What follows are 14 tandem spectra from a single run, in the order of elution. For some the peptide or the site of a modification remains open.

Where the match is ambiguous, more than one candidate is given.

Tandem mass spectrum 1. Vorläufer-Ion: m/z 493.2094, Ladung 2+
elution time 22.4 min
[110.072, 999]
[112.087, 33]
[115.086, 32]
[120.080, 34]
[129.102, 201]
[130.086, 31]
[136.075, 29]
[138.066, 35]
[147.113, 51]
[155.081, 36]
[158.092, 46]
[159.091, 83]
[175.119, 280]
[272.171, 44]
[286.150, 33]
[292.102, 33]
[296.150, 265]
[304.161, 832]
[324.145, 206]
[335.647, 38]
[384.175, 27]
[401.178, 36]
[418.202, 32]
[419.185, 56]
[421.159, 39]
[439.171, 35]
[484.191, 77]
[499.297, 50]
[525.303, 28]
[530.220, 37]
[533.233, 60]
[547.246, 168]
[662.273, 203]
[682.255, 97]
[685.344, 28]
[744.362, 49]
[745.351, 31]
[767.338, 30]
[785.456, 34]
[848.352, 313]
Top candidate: HWDQN[+0.9840]ER
Probability correct: 98%
PTMs: deamidation on N5
Share of listed intensity explained: 79%
Bond coverage: 6 of 6
Interpreted peaks: 110.072 (Imm-H), 112.087 (Imm-R-NH3), 158.092 (y1-NH3), 159.091 (Imm-W), 175.119 (y1), 286.150 (y2-H2O), 296.150 (a2), 304.161 (y2), 324.145 (b2), 401.178 (y3-H2O), 419.185 (y3), 421.159 (b3-H2O), 439.171 (b3), 530.220 (y4-NH3), 547.246 (y4), 662.273 (y5), 682.255 (b5), 848.352 (y6)

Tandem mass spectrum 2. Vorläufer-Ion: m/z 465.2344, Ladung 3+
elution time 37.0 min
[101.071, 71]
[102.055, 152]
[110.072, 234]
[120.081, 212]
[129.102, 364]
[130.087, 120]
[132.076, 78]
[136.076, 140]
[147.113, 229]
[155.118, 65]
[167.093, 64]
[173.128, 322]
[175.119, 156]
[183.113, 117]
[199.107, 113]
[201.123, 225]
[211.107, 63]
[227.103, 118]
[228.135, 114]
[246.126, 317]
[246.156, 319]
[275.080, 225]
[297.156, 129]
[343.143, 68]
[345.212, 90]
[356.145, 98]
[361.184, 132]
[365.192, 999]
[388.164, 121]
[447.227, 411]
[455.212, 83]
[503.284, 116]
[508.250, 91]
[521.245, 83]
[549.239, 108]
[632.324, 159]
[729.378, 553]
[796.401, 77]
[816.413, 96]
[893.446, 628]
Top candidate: INC[+57.0215]IPEQH[+57.0215]PTK
Probability correct: 65%
Competing matches: INC[+57.0215]IPE[+57.0215]QHPTK (5%)
The peaks do not settle the modification site.
Interpreted peaks (first sequence): 101.071 (Imm-Q), 102.055 (Imm-E), 110.072 (Imm-H), 129.102 (y1-H2O), 130.087 (y1-NH3), 147.113 (y1), 211.107 (b2-NH3), 228.135 (b2), 345.212 (y3), 388.164 (b3), 447.227 (y7²⁺), 521.245 (QH[+57.0215]PT internal), 549.239 (PEQH[+57.0215] internal), 796.401 (y6), 893.446 (y7)

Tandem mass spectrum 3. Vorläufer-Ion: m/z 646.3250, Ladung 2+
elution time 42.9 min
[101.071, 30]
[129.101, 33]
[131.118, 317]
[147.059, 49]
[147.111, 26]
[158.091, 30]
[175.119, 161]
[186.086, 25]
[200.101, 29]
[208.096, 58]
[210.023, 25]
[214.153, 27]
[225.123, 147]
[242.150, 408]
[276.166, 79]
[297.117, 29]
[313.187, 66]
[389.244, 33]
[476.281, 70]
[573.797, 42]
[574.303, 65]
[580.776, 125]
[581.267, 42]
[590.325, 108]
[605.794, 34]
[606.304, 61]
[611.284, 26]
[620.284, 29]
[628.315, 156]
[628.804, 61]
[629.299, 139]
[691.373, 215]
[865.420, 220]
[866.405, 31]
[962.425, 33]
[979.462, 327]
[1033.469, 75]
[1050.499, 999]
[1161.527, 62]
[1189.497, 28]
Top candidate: LQANC[+71.0371]TNSITR
Probability correct: 90%
PTMs: propionamide on C5
Share of listed intensity explained: 72%
Bond coverage: 8 of 10
Interpreted peaks: 101.071 (Imm-Q), 158.091 (y1-NH3), 175.119 (y1), 186.086 (AN internal), 200.101 (QA internal), 214.153 (a2), 225.123 (b2-NH3), 242.150 (b2), 276.166 (y2), 313.187 (b3), 476.281 (y4), 580.776 (y10-H2O²⁺), 581.267 (y10-NH3²⁺), 590.325 (y5), 691.373 (y6), 865.420 (y7), 979.462 (y8), 1033.469 (y9-NH3), 1050.499 (y9), 1161.527 (y10-NH3)

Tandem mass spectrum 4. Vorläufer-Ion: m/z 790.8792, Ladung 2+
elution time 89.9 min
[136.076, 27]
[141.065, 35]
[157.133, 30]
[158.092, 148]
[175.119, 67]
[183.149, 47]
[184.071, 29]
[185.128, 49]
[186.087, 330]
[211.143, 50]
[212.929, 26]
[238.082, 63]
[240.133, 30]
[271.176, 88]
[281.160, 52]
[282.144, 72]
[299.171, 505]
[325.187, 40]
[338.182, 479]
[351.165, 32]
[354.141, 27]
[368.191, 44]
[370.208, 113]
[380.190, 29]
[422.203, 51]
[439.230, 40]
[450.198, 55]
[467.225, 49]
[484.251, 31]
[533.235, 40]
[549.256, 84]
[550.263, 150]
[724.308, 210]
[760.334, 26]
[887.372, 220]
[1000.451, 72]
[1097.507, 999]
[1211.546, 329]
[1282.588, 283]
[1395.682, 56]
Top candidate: no confident match

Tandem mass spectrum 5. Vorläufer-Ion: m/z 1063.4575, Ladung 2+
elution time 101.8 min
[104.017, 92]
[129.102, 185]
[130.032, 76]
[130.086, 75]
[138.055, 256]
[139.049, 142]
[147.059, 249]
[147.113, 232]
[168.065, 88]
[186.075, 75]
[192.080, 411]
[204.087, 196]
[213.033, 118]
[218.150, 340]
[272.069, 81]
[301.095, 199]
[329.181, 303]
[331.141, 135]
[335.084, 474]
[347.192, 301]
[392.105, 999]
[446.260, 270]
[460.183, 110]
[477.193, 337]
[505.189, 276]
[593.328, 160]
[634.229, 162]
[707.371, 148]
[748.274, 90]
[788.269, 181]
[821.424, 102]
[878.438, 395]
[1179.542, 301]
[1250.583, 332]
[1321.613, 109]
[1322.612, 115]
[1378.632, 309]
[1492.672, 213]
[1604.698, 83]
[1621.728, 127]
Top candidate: C[+71.0371]C[+57.0215]GLENGAADWGNNFVEAK
Probability correct: 90%
PTMs: propionamide on C1 and carbamidomethylation on C2
Share of listed intensity explained: 79%
Bond coverage: 15 of 18
Interpreted peaks: 129.102 (y1-H2O), 130.086 (y1-NH3), 147.059 (a1), 147.113 (y1), 218.150 (y2), 329.181 (y3-H2O), 331.141 (C[+57.0215]GL internal), 335.084 (b2), 347.192 (y3), 392.105 (b3), 446.260 (y4), 460.183 (C[+57.0215]GLE internal), 477.193 (a4), 505.189 (b4), 593.328 (y5), 634.229 (b5), 707.371 (y6), 748.274 (b6), 788.269 (b7-NH3), 878.438 (y8), 1179.542 (y10), 1250.583 (y11), 1321.613 (y12), 1322.612 (y12 iso1), 1378.632 (y13), 1492.672 (y14), 1604.698 (y15-NH3), 1621.728 (y15)

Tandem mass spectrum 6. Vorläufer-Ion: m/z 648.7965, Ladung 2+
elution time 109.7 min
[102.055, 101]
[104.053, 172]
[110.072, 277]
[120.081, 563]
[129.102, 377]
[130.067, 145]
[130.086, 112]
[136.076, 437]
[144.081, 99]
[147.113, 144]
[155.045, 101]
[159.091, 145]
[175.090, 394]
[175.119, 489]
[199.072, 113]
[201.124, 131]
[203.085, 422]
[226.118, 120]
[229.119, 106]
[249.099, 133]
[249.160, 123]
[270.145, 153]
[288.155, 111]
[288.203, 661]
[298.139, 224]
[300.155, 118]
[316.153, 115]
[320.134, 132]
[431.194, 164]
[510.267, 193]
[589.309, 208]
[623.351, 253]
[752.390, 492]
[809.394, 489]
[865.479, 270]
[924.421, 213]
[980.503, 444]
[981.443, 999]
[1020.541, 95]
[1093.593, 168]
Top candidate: [+27.9949]-TSVGDGYWDLR
Probability correct: 50%
Competing matches: TS[+27.9949]VGDGYWDLR (30%); T[+27.9949]SVGDGYWDLR (10%)
The peaks do not settle the modification site.
Interpreted peaks (first sequence): 102.055 (a1), 136.076 (Imm-Y), 159.091 (Imm-W), 175.119 (y1), 199.072 (b2-H2O), 201.124 (DL-CO internal), 229.119 (DL internal), 288.155 (a3), 288.203 (y2), 298.139 (b3-H2O), 316.153 (b3), 589.309 (y4), 809.394 (y6), 924.421 (y7), 981.443 (y8)

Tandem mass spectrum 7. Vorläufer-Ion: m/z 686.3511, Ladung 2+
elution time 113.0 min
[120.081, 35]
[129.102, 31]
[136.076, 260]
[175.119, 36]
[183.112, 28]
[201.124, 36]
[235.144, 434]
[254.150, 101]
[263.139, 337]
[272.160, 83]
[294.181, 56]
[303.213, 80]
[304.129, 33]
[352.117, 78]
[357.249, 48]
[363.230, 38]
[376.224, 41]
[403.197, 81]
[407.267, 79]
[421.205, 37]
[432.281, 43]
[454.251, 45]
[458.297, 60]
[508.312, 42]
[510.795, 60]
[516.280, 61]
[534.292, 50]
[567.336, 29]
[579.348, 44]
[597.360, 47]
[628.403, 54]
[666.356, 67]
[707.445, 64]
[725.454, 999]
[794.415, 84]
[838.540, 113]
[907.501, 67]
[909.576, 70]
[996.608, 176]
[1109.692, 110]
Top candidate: SC[+47.9847]LLLQFTDKR
Probability correct: 40%
Interpreted peaks: 120.081 (Imm-F), 175.119 (y1), 303.213 (y2), 352.117 (b3), 454.251 (y7²⁺), 510.795 (y8²⁺), 567.336 (y9²⁺), 666.356 (y5), 794.415 (y6), 907.501 (y7)

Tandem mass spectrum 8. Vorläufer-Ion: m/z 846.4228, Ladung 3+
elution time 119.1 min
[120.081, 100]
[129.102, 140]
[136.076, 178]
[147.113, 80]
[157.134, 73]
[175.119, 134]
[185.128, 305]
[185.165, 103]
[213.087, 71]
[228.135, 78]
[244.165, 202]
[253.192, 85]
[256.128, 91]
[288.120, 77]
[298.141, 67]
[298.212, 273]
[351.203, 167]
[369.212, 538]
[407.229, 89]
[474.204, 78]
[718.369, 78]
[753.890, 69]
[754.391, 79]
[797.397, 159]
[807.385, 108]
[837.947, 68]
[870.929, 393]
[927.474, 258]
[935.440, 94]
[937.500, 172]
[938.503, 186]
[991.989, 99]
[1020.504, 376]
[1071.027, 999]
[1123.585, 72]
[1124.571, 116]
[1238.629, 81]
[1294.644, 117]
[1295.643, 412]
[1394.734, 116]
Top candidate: ID[-18.0106]SVTGEIFSAAPLDRETESVYR
Probability correct: 25%
Competing matches: IDS[-18.0106]VTGEIFSAAPLDRETESVYR (10%)
The peaks do not settle the modification site.
Interpreted peaks (first sequence): 120.081 (Imm-F), 136.076 (Imm-Y), 175.119 (y1), 288.120 (TGE internal), 298.141 (b3), 718.369 (y12²⁺), 753.890 (y13²⁺), 754.391 (y13²⁺ iso1), 797.397 (b8), 870.929 (y15²⁺), 927.474 (y16²⁺), 991.989 (y17²⁺), 1020.504 (y18²⁺), 1071.027 (y19²⁺)

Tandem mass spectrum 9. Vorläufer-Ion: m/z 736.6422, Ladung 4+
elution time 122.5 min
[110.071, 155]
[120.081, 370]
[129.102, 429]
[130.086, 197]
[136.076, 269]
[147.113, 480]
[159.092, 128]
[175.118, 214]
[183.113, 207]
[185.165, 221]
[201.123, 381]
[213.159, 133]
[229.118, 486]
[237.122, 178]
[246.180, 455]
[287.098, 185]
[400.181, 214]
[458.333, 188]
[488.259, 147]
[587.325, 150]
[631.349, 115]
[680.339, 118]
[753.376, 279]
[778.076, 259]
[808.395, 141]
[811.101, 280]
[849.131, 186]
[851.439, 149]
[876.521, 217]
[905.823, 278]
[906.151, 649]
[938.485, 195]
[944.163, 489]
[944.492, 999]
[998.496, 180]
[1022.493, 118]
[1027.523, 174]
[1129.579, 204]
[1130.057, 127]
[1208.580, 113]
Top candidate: IDGNLVIRPYTPVSSD[-18.0106]DDKGFVDLVVK
Probability correct: 10%
Competing matches: IDGNLVIRPYTPVSSDD[-18.0106]DKGFVDLVVK (10%); IDGNLVIRPYTPVSSDDD[-18.0106]KGFVDLVVK (10%)
The peaks do not settle the modification site.
Interpreted peaks (first sequence): 120.081 (Imm-F), 129.102 (y1-H2O), 130.086 (y1-NH3), 136.076 (Imm-Y), 147.113 (y1), 185.165 (LV-CO internal), 201.123 (a2), 213.159 (LV internal), 229.118 (b2), 246.180 (y2), 287.098 (DGN internal), 400.181 (b4), 458.333 (y4), 753.376 (y14²⁺), 778.076 (y21³⁺), 811.101 (y22³⁺), 851.439 (y16²⁺), 876.521 (y8), 905.823 (y25³⁺), 906.151 (y25³⁺ iso1), 944.163 (y26³⁺), 944.492 (y26³⁺ iso1)

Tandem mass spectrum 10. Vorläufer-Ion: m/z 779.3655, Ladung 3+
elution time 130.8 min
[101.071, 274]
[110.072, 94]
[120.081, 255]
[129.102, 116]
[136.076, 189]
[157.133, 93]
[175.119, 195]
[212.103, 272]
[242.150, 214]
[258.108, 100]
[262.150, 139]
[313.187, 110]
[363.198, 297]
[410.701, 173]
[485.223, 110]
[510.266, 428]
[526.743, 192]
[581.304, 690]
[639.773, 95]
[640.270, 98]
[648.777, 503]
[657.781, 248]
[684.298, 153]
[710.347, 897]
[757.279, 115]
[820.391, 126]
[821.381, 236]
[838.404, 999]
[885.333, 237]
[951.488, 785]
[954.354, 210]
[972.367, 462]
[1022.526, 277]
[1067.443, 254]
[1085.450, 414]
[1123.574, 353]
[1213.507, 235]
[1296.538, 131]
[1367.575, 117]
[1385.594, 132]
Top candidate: ES[+27.9949]PYDHQSLQTALQEAFTSR
Probability correct: 70%
Interpreted peaks: 101.071 (Imm-Q), 110.072 (Imm-H), 120.081 (Imm-F), 136.076 (Imm-Y), 175.119 (y1), 242.150 (LQ internal), 258.108 (QE internal), 262.150 (y2), 313.187 (ALQ internal), 363.198 (y3), 410.701 (y7-H2O²⁺), 510.266 (y4), 581.304 (y5), 648.777 (b11-H2O²⁺), 657.781 (b11²⁺), 684.298 (b12-H2O²⁺), 710.347 (y6), 757.279 (b6), 820.391 (y7-H2O), 821.381 (y7-NH3), 838.404 (y7), 885.333 (b7), 951.488 (y8), 954.354 (b8-H2O), 972.367 (b8), 1022.526 (y9), 1067.443 (b9-H2O), 1085.450 (b9), 1123.574 (y10), 1213.507 (b10), 1296.538 (b11-H2O), 1367.575 (b12-H2O), 1385.594 (b12)

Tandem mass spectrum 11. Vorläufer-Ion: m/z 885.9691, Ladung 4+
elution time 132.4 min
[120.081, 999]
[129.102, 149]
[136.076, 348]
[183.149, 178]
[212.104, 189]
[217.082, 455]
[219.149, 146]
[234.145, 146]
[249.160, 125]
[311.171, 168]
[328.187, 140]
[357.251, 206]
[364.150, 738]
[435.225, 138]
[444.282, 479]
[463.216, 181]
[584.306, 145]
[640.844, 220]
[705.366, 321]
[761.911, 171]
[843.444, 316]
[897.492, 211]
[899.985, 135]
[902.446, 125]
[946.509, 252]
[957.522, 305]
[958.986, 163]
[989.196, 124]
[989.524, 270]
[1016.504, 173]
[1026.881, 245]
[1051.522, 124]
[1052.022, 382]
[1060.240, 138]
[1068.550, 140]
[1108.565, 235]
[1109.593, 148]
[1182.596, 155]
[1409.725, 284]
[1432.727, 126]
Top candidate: TDFVLEFPRPVMPNVIYIGGINC[+71.0371]HQGKPLSK
Probability correct: 35%
Interpreted peaks: 120.081 (Imm-F), 129.102 (y1-H2O), 136.076 (Imm-Y), 212.104 (PN internal), 217.082 (b2), 234.145 (y2), 311.171 (PNV internal), 364.150 (b3), 435.225 (a4), 444.282 (y4), 463.216 (b4), 705.366 (y13²⁺), 761.911 (y14²⁺), 843.444 (y15²⁺), 899.985 (y16²⁺), 989.196 (y26³⁺), 989.524 (y26³⁺ iso1), 1026.881 (y27³⁺), 1051.522 (y9-NH3), 1068.550 (y9), 1182.596 (y10), 1409.725 (y13), 1432.727 (b12)

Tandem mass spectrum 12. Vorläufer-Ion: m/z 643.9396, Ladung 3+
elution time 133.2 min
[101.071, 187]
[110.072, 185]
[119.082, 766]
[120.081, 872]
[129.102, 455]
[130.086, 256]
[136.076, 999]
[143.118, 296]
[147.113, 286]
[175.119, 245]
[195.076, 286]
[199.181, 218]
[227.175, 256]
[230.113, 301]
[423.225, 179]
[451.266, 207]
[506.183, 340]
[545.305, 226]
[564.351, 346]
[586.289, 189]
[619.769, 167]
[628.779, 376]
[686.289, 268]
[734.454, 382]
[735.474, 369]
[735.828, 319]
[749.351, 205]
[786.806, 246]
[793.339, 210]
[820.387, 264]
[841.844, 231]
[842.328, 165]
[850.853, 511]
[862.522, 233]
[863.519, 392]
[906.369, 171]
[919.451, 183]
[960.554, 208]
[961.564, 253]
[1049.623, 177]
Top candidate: TQDDVDIADVAYYFEK plus a calcium ion in place of two protons (+37.947 Da), site not determined
Probability correct: 90%
Interpreted peaks: 101.071 (Imm-Q), 120.081 (Imm-F), 129.102 (y1-H2O), 130.086 (y1-NH3), 136.076 (Imm-Y), 147.113 (y1), 230.113 (b2), 423.225 (y3), 586.289 (y4), 619.769 (y10-H2O²⁺), 628.779 (y10²⁺), 686.289 (y11²⁺), 735.828 (y12²⁺), 749.351 (y5), 793.339 (y13²⁺), 820.387 (y6), 841.844 (y14-H2O²⁺), 850.853 (y14²⁺), 906.369 (y15-NH3²⁺), 919.451 (y7)

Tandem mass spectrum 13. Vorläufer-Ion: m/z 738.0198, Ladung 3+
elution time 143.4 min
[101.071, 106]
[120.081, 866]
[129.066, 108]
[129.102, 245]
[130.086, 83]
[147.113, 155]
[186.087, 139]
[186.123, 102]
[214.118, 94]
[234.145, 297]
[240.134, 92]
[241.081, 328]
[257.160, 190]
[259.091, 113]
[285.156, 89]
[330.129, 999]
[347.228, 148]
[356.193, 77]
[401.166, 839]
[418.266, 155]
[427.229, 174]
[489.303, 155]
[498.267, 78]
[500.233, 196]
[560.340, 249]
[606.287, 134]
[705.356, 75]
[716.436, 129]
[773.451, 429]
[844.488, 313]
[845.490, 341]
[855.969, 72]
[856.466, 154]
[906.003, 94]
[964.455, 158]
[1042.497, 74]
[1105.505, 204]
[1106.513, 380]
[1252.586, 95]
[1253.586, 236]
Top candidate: GAGVTLNVLEMTADDLENALK plus a calcium ion in place of two protons (+37.947 Da), site not determined
Probability correct: 40%
Interpreted peaks: 101.071 (a2), 129.066 (b2), 129.102 (y1-H2O), 130.086 (y1-NH3), 147.113 (y1), 186.087 (b3), 257.160 (a4), 285.156 (b4), 964.455 (y17²⁺), 1042.497 (y19²⁺), 1105.505 (b11-H2O)

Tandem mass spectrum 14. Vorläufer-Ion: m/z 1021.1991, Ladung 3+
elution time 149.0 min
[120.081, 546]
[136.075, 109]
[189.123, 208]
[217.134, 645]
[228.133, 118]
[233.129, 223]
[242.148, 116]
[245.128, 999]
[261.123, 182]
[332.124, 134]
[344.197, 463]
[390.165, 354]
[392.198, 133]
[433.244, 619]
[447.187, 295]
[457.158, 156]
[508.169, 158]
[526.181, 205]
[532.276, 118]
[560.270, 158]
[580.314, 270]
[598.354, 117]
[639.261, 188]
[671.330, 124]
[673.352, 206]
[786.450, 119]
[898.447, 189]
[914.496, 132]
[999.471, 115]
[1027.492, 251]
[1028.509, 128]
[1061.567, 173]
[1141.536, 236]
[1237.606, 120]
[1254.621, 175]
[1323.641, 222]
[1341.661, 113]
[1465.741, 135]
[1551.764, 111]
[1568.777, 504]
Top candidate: EED[-18.0106]TSLKLENLSLNPYEGLLLQFPFVA
Probability correct: 15%
Competing matches: EEDTS[-18.0106]LKLENLSLNPYEGLLLQFPFVA (10%); EEDT[-18.0106]SLKLENLSLNPYEGLLLQFPFVA (5%)
The peaks do not settle the modification site.
Interpreted peaks (first sequence): 120.081 (Imm-F), 136.075 (Imm-Y), 189.123 (y2), 217.134 (FP-CO internal), 228.133 (NL internal), 233.129 (PY-CO internal), 242.148 (LQ internal), 245.128 (FP internal), 261.123 (PY internal), 344.197 (PFV internal), 390.165 (PYE internal), 392.198 (FPF internal), 433.244 (y4), 447.187 (PYEG internal), 457.158 (b4), 526.181 (b5-H2O), 560.270 (PYEGL internal), 580.314 (y5), 639.261 (b6-H2O), 671.330 (b12²⁺), 673.352 (PYEGLL internal), 898.447 (b8), 999.471 (b18-NH3²⁺), 1027.492 (b9), 1141.536 (b10), 1254.621 (b11), 1323.641 (b12-H2O), 1341.661 (b12), 1551.764 (b14-NH3), 1568.777 (b14)

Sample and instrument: Sample species: Mus musculus. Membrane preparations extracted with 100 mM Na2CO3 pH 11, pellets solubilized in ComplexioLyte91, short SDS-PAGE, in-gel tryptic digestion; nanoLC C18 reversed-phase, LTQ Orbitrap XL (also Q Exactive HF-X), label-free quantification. Experimental condition: genotype: wild type; material: intestine; extract: integral membrane fraction (carbonate-extracted); time: adult. The sample was digested using trypsin.